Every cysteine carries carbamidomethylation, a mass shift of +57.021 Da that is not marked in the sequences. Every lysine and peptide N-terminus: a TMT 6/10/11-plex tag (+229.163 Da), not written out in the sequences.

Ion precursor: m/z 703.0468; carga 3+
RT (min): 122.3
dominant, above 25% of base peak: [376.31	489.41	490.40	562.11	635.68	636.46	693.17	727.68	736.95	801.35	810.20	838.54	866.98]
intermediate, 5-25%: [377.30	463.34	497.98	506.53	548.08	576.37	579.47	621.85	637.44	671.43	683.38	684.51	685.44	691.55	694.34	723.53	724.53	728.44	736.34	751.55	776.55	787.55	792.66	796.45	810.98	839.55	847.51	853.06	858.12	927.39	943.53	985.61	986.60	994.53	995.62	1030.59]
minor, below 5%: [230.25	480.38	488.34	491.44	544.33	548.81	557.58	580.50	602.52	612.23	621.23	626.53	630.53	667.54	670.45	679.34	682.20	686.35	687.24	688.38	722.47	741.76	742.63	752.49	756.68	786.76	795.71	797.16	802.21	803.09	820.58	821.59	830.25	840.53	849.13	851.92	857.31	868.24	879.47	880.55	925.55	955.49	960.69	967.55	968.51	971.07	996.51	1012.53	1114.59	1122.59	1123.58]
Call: HLVGDQDQFDSFLK, very high, 99%
Precursor mass error: +1.6 ppm; Backbone bonds with an ion: 10 of 13; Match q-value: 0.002; Protein: Aminopeptidase B (RNPEP, Q9H4A4); Protein positions: 426-439; Neutral mass: 2106.119 Da; Order not fixed by the main ion series: H1-L2, G4-D5, S11-F12
Peak annotations:
| m/z | ion |
|---|---|
| 376.31 | y1+ +K |
| 489.41 | y2+ +L |
| 723.53 | y4+ +SF |
| 838.54 | y5+ +D |
| 985.61 | y6+ +F |
| 480.38 | b2+ +HL |
| 579.47 | b3+ +V |
| 751.55 | b5+ +GD |
| 879.47 | b6+ +Q |
| 994.53 | b7+ +D |
| 497.98 | b7++ |
| 1122.59 | b8+ +Q |
| 562.11 | b8++ |
| 635.68 | b9++ +F |
| 693.17 | b10++ +D |
| 810.20 | b12++ +SF |
| 967.55 | y6-H2O+ |
| 463.34 | b2-NH3+ |
| 636.46 | y3+ or b4+ |
| 736.34 | y10++ or b11++ |
| 377.30 | y1+ 13C |
| 490.40 | y2+ 13C |
| 580.50 | b3+ 13C |
| 752.49 | b5+ 13C |
| 880.55 | b6+ 13C |

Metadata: The analysed material came from Homo sapiens. The sample: run type: fraction series; strain: Jurkat; material: cells; health: T-cell acute lymphoblastic leukemia cell line; time: 4 hours; tmt channels: vehicle (DMSO) x3, ALV1 1 µM, ALV2 1 µM; fraction: 10. Digested with trypsin. Fragmentation: CID; instrument: Orbitrap Fusion Lumos. Fragments were measured at unit resolution, so match them within 0.5 m/z.